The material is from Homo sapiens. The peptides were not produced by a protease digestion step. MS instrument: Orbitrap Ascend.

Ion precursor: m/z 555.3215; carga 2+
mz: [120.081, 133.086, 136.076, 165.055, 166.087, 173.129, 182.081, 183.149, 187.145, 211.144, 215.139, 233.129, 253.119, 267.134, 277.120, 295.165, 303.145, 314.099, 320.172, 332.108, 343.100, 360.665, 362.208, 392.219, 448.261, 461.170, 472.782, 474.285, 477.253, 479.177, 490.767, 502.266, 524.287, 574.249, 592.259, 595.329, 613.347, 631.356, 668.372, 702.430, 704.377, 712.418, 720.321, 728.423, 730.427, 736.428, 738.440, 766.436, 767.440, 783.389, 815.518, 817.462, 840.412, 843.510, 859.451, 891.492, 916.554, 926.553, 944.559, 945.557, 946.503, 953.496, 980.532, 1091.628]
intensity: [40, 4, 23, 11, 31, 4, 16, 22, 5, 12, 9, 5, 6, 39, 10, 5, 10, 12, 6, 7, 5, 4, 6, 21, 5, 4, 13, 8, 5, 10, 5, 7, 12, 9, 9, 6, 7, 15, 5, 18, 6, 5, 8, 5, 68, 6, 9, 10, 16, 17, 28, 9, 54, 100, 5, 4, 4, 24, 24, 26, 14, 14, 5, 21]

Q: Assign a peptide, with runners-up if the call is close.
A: YRPLTVLTF
Probability: 99%

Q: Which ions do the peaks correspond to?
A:
120.081,imm. F
136.076,imm. Y
166.087,y1
183.149,internal PL-CO
187.145,internal LT-CO
211.144,internal PL
215.139,internal LT
267.134,y2
303.145,b2-NH3
320.172,b2
362.208,y3-H2O
472.782,b8^2+
613.347,b5-H2O
631.356,b5
702.430,a6
712.418,b6-H2O
730.427,b6
815.518,a7
843.510,b7
926.553,b8-H2O
944.559,b8
945.557,b8 iso1
Likely also present: DSEFLQPLY [z=2] - y1 182.081, y2 295.165, b3 332.108, y3 392.219, b4 479.177, b5 592.259, b6 720.321